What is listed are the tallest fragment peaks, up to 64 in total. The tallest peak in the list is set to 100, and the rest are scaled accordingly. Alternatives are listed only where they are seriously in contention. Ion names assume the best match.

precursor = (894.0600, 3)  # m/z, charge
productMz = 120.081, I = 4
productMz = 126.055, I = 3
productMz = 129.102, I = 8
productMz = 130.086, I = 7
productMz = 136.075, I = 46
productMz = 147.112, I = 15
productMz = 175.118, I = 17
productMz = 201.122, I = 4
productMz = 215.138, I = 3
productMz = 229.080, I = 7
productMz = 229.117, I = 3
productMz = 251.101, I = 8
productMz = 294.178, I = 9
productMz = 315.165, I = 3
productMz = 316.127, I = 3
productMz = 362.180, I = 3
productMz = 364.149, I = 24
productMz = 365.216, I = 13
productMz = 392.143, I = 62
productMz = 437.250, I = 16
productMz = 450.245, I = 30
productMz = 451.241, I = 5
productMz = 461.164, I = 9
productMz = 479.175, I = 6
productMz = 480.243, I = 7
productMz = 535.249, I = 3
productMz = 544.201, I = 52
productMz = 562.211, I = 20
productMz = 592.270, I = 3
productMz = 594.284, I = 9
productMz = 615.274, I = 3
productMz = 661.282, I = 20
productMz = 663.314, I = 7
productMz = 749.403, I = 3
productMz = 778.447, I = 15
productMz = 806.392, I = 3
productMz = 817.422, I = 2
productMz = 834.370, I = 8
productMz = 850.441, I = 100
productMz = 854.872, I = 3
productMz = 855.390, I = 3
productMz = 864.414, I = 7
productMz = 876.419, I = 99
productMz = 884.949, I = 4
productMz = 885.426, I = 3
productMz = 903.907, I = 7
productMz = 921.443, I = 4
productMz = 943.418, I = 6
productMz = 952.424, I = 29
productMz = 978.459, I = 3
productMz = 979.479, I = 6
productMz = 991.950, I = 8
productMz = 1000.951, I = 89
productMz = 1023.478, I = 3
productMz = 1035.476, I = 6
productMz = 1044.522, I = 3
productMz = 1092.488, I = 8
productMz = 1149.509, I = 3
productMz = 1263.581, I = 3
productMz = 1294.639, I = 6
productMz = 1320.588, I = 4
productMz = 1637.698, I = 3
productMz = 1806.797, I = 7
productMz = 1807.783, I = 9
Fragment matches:
y1 +K: 147.112
y2 +F: 294.178
y3 +A: 365.216
y4 +D: 480.243
y5 +N: 594.284
y9: 864.414
y10 +G: 921.443
y11 +G: 978.459
y12 +G: 1035.476
y13 +G: 1092.488
y14 +G: 1149.509
y16 +GG: 1263.581
y17 +G: 1320.588
y23: 1806.797
y23(2+): 903.907
y24(2+) +P: 952.424
y25(2+) +P: 1000.951
y1-H2O: 129.102
y1-NH3: 130.086
y24-H2O(2+): 943.418
y25-H2O(2+): 991.950
imm(F): 120.081
imm(Y): 136.075
Ranked matches:
* (+43.01)-ADYSTVPPPSSGSAGGGGGGGGGGGVNDAFK (prob. 99%)
Formula: C111H166N34O44
Monoisotopic mass: 2679.1797 Da
Precursor error: -8.0 ppm
Matched intensity: 34%
Bonds covered: 16 of 30
Taxon: Homo sapiens
Measured neutral mass: 2679.158 Da

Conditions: The sample was obtained from Homo sapiens. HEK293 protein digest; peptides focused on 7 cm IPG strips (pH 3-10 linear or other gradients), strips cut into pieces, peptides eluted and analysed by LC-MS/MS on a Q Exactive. Conditions of this sample: run type: fraction series; strain: HEK293; material: cells; dose: 1 mg peptide; fraction: 01. Protease: trypsin. Which fragmentation method? HCD.